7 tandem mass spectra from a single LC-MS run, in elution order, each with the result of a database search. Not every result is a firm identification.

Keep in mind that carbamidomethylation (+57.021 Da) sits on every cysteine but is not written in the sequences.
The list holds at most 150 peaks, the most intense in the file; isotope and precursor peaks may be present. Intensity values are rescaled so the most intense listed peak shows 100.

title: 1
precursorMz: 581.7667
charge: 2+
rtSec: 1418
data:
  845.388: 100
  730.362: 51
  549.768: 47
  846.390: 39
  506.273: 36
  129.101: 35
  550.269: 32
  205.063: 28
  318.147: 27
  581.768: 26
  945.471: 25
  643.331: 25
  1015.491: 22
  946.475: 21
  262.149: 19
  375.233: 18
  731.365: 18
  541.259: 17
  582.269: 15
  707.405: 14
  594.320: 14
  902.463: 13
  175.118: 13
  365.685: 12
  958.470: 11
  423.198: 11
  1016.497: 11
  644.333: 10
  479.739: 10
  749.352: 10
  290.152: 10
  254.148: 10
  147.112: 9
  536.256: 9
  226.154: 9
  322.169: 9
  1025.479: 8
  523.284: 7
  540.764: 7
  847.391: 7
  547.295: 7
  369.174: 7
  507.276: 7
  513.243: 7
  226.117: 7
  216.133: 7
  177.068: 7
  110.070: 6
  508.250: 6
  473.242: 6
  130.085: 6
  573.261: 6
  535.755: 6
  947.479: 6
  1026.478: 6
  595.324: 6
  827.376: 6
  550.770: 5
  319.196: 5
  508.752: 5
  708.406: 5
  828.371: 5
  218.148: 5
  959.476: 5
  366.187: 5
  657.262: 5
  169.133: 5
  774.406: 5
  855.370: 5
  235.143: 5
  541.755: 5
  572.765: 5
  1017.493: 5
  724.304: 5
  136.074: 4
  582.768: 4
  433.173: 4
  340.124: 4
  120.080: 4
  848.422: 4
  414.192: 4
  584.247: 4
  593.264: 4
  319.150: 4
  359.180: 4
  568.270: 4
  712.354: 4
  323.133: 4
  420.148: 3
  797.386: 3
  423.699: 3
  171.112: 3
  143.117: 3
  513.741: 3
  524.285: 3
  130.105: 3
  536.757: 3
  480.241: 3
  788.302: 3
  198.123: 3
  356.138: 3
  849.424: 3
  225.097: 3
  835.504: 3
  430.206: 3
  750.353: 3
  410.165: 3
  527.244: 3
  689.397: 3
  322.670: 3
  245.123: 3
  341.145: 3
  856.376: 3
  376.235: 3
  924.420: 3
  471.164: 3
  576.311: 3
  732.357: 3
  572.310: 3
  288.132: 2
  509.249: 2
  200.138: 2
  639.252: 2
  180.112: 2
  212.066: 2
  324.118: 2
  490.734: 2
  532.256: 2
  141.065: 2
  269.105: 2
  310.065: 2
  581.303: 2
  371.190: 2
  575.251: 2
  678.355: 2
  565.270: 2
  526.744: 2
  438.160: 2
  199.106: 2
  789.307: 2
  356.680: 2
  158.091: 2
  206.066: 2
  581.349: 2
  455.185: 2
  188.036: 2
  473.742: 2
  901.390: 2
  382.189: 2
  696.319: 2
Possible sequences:
1) M[Oxidation]GIDSHMISR: 0.99
Marked peaks:
- y7, 845.388
- y6, 730.362
- precursor-64^2, 549.768
- y7+i, 846.390
- y4, 506.273
- precursor-64^2+i, 550.269
- b2, 205.063
- b3, 318.147
- precursor^2, 581.768
- y5, 643.331
- y9, 1015.491
- y2, 262.149
- y3, 375.233
- y6+i, 731.365
- precursor^2+i, 582.269
- y1, 175.118
- y6^2, 365.685
- y8, 958.470
- y7^2, 423.198
- y9+i, 1016.497
- y5+i, 644.333
- y8^2, 479.739
- a3, 290.152
- b3-64, 254.148
- y5^2, 322.169
- y7+2i, 847.391
- b4-64, 369.174
- y4+i, 507.276
- a2, 177.068
- Imm-H, 110.070
- y9^2, 508.250
- precursor-18^2+i, 573.261
- y7-18, 827.376
- precursor-64^2+2i, 550.770
- y9^2+i, 508.752
- y8+i, 959.476
- y6^2+i, 366.187
- b6, 657.262
- precursor-18^2, 572.765
- y9+2i, 1017.493
- b7-64, 724.304
- precursor^2+2i, 582.768
- b4, 433.173
- int DSH, 340.124
- y7-18^2, 414.192
- b6-64, 593.264
- b3+i, 319.150
- y6-18, 712.354
- y7^2+i, 423.699
- int GI, 171.112
- int GI-28, 143.117
- y8^2+i, 480.241
- b7, 788.302
- int SHM, 356.138
- int SH, 225.097
- y5^2+i, 322.670
- y2-17, 245.123
- y3+i, 376.235
- b9-64, 924.420
- int DSHM, 471.164
- b6-18, 639.252
- b2-64, 141.065
- int HM, 269.105
- b7+i, 789.307
- y6-18^2, 356.680
- y1-17, 158.091
- b2+i, 206.066
- b8, 901.390
- int HMI, 382.189

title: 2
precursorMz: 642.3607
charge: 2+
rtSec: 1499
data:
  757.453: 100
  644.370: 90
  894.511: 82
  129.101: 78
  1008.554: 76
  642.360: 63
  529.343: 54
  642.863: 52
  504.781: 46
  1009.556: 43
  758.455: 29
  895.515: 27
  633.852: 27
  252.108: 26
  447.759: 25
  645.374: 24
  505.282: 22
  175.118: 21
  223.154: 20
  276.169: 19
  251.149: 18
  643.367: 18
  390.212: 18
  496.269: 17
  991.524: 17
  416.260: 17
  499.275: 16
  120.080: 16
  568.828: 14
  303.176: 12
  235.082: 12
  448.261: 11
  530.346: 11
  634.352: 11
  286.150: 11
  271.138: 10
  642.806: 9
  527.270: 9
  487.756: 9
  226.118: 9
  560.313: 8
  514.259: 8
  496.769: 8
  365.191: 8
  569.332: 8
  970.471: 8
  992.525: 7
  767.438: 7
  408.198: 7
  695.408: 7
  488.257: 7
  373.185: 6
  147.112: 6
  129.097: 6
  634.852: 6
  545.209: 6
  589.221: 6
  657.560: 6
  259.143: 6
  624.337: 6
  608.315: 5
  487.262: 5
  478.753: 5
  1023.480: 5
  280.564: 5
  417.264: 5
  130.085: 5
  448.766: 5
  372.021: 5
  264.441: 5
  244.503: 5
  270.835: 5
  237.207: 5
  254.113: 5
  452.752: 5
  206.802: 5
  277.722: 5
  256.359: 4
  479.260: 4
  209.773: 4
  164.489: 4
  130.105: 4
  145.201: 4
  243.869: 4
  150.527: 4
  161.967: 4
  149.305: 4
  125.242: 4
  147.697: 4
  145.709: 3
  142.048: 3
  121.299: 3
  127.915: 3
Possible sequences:
1) FKNHIDIIGAR: 0.99
Marked peaks:
- y7, 757.453
- y6, 644.370
- y8, 894.511
- y9, 1008.554
- precursor^2, 642.360
- y5, 529.343
- precursor^2+i, 642.863
- y9^2, 504.781
- y9+i, 1009.556
- y7+i, 758.455
- y8+i, 895.515
- precursor-17^2, 633.852
- int NH, 252.108
- y8^2, 447.759
- y6+i, 645.374
- y9^2+i, 505.282
- y1, 175.118
- int HI-28, 223.154
- b2, 276.169
- int HI, 251.149
- precursor^2+2i, 643.367
- b3, 390.212
- y9-17^2, 496.269
- y9-17, 991.524
- y4, 416.260
- a4, 499.275
- Imm-F, 120.080
- y10^2, 568.828
- y3, 303.176
- y8^2+i, 448.261
- y5+i, 530.346
- precursor-17^2+i, 634.352
- y3-17, 286.150
- b4, 527.270
- y10-17^2, 560.313
- y9-17^2+i, 496.769
- int NHI, 365.191
- y10^2+i, 569.332
- y9-17+i, 992.525
- b3-17, 373.185
- precursor-17^2+2i, 634.852
- b2-17, 259.143
- y4+i, 417.264
- y8^2+2i, 448.766
- int HIDI, 479.260

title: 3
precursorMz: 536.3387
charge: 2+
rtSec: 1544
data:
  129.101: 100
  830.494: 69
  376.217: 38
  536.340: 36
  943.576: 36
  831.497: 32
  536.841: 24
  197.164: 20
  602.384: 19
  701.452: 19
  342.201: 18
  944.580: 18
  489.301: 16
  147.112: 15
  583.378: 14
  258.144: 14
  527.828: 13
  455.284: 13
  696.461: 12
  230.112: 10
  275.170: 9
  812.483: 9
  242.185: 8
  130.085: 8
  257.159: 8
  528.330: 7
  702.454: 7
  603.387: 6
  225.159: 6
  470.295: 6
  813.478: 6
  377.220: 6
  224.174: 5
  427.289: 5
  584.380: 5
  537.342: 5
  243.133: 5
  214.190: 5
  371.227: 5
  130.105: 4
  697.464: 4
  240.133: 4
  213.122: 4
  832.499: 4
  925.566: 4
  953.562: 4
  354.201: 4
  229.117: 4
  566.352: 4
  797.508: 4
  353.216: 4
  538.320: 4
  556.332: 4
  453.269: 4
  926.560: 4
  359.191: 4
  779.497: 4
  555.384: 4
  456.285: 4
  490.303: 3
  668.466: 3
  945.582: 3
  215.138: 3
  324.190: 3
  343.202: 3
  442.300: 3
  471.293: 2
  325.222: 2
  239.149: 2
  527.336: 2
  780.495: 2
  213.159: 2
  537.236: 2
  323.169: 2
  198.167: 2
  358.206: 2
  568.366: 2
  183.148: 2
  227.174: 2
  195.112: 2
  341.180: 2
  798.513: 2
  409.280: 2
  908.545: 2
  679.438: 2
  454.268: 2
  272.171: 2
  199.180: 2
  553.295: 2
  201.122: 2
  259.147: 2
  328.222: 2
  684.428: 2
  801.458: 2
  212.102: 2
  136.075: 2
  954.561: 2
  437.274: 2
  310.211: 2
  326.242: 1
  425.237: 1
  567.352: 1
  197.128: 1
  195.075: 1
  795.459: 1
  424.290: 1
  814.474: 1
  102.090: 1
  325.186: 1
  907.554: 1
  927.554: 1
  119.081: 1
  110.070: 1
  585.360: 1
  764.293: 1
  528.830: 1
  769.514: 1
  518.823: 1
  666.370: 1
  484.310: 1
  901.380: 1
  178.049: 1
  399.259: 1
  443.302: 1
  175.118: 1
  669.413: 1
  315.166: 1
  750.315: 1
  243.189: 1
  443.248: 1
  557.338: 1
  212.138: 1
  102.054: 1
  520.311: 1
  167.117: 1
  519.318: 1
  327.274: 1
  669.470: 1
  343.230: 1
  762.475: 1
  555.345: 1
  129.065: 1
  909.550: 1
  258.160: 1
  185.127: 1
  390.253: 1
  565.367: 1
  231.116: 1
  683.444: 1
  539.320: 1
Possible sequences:
1) KIEVLITQK: 0.99
Marked peaks:
- y1-18, 129.101
- y7, 830.494
- y3, 376.217
- precursor^2, 536.340
- y8, 943.576
- y7+i, 831.497
- precursor^2+i, 536.841
- y5, 602.384
- y6, 701.452
- int IEV, 342.201
- y8+i, 944.580
- y4, 489.301
- y1, 147.112
- b5, 583.378
- y2-17, 258.144
- precursor-17^2, 527.828
- int IEVL, 455.284
- b6, 696.461
- int TQ, 230.112
- y2, 275.170
- y7-18, 812.483
- b2, 242.185
- y1-17, 130.085
- y2-18, 257.159
- precursor-17^2+i, 528.330
- y6+i, 702.454
- y5+i, 603.387
- b2-17, 225.159
- b4, 470.295
- y3+i, 377.220
- b2-18, 224.174
- int VLIT, 427.289
- b5+i, 584.380
- precursor^2+2i, 537.342
- int IE, 243.133
- a2, 214.190
- b3, 371.227
- y1-18+i, 130.105
- b6+i, 697.464
- y7+2i, 832.499
- b8, 925.566
- b3-17, 354.201
- int EV, 229.117
- b5-17, 566.352
- b7, 797.508
- b3-18, 353.216
- b4-17, 453.269
- y3-17, 359.191
- b7-18, 779.497
- a5, 555.384
- int IEVL+i, 456.285
- y4+i, 490.303
- a6, 668.466
- y8+2i, 945.582
- int IT, 215.138
- int IEV-18, 324.190
- int IEV+i, 343.202
- a4, 442.300
- y4-18, 471.293
- precursor-18^2, 527.336
- b7-18+i, 780.495
- int VL, 213.159
- y3-18, 358.206
- int LI, 227.174
- b7+i, 798.513
- b8-17, 908.545
- b6-17, 679.438
- int LI-28, 199.180
- int EV-28, 201.122
- y2-17+i, 259.147
- int LIT, 328.222
- y6-17, 684.428
- int TQ-18, 212.102
- int LIT-18, 310.211
- int VLI, 326.242
- b5-17+i, 567.352
- int IT-18, 197.128
- b8-18, 907.554
- y5-17, 585.360
- precursor-17^2+2i, 528.830
- a7, 769.514
- b7^2, 399.259
- a4+i, 443.302
- b2+i, 243.189
- Imm-E, 102.054
- a6+i, 669.470
- a3, 343.230
- b8-17+i, 909.550
- y2-18+i, 258.160
- b7-18^2, 390.253
- b5-18, 565.367
- int TQ+i, 231.116
- y6-18, 683.444

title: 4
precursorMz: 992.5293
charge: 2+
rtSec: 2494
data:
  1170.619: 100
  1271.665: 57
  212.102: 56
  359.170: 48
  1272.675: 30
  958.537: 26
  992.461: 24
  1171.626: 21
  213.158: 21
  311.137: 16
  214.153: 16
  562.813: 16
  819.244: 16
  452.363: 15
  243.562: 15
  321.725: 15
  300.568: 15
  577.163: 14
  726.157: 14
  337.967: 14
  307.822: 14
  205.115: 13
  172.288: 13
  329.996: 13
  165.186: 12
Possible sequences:
1) QLPNFITPDVSHLTVFR: 0.60
Marked peaks:
- y10, 1170.619
- y11, 1271.665
- int PNF, 359.170
- y11+i, 1272.675
- y8, 958.537
- y10+i, 1171.626
- a2, 214.153

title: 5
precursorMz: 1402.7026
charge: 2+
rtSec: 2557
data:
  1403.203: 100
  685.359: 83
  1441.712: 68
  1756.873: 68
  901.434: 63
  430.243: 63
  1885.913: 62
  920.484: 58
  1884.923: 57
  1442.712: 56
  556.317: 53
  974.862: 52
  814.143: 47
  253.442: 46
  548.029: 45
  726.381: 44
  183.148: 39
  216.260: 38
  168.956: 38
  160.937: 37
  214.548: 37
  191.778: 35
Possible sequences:
1) KFATPIFDGASLDEINALTDEANVPR: 0.60
Marked peaks:
- y6, 685.359
- y13, 1441.712
- y16, 1756.873
- y8, 901.434
- b4-18, 430.243
- y18+i, 1885.913
- b8, 920.484
- y18, 1884.923
- y13+i, 1442.712
- y5, 556.317

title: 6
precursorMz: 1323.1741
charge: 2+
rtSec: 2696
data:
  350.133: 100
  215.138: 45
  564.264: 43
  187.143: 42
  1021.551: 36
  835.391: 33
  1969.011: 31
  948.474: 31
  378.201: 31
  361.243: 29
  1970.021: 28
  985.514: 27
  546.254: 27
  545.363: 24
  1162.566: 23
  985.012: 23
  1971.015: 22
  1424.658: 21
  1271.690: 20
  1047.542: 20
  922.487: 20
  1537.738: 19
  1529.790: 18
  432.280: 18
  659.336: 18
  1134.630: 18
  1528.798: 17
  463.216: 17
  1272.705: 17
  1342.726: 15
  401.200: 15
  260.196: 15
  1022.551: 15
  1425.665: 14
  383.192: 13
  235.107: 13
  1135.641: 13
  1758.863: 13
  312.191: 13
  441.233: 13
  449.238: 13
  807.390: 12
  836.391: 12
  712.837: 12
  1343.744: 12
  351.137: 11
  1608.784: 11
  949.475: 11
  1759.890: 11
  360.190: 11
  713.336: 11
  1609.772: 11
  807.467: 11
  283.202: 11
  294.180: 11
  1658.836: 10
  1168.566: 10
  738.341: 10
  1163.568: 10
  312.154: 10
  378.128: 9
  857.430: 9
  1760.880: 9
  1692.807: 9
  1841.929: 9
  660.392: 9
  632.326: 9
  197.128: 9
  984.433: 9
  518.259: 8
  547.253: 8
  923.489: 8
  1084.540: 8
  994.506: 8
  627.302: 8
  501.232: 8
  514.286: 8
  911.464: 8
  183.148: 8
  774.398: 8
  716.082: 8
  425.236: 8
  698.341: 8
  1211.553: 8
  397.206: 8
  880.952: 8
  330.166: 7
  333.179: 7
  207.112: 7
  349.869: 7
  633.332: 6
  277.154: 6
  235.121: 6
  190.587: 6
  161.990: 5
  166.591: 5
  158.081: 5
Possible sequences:
1) TLYADLPLTEGEAHIVDFDLATLK: 0.99
Marked peaks:
- int YAD, 350.133
- b2, 215.138
- b5, 564.264
- a2, 187.143
- y9, 1021.551
- y18, 1969.011
- b3, 378.201
- y3, 361.243
- y18+i, 1970.021
- y18^2+i, 985.514
- b5-18, 546.254
- y5, 545.363
- y18^2, 985.012
- y18+2i, 1971.015
- y11, 1271.690
- y8, 922.487
- y14+i, 1529.790
- y4, 432.280
- b6-18, 659.336
- y10, 1134.630
- y14, 1528.798
- int LYAD, 463.216
- y12, 1342.726
- int LTEG, 401.200
- y2, 260.196
- y9+i, 1022.551
- int YA, 235.107
- y10+i, 1135.641
- y16, 1758.863
- int PLT, 312.191
- int PLTE, 441.233
- b4, 449.238
- int YAD+i, 351.137
- b3-18, 360.190
- y7, 807.467
- int PLT-18, 294.180
- int DFD, 378.128
- y6, 660.392
- b2-18, 197.128
- b5-18+i, 547.253
- y8+i, 923.489
- b7, 774.398
- int ADLP, 397.206
- int YA-28, 207.112
- int LY, 277.154

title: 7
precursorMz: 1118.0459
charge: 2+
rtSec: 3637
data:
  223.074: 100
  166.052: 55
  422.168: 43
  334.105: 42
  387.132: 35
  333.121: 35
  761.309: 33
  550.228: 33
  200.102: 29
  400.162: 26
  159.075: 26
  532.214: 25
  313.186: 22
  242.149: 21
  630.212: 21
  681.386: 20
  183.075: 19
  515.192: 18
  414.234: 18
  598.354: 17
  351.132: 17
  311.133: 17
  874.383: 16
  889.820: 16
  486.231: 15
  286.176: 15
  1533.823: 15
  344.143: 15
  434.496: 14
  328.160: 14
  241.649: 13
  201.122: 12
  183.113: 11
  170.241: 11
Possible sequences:
1) GCTVDDIINTVVITAIQAQGM[Oxidation]: 0.90
Marked peaks:
- y2, 223.074
- y1, 166.052
- y4, 422.168
- y3-17, 334.105
- y3-18, 333.121
- b7, 761.309
- y5, 550.228
- int QA, 200.102
- b4-18, 400.162
- y2-64, 159.075
- int AIQ, 313.186
- int IQ, 242.149
- b6-18, 630.212
- b5-18, 515.192
- int NTVV, 414.234
- y3, 351.132
- b8, 874.383
- y5-64, 486.231
- int ITA, 286.176
- int DDI, 344.143
- int QAQ, 328.160
- int TV, 201.122
- int TV-18, 183.113

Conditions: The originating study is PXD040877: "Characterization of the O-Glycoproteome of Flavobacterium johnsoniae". This one is from Flavobacterium johnsoniae UW101. Conditions of this sample: strain: UW101; material: soluble fraction; extract: SDS-PAGE gel bands, trypsin digest. Protein digestion was performed with trypsin. Which instrument? Orbitrap Fusion Lumos.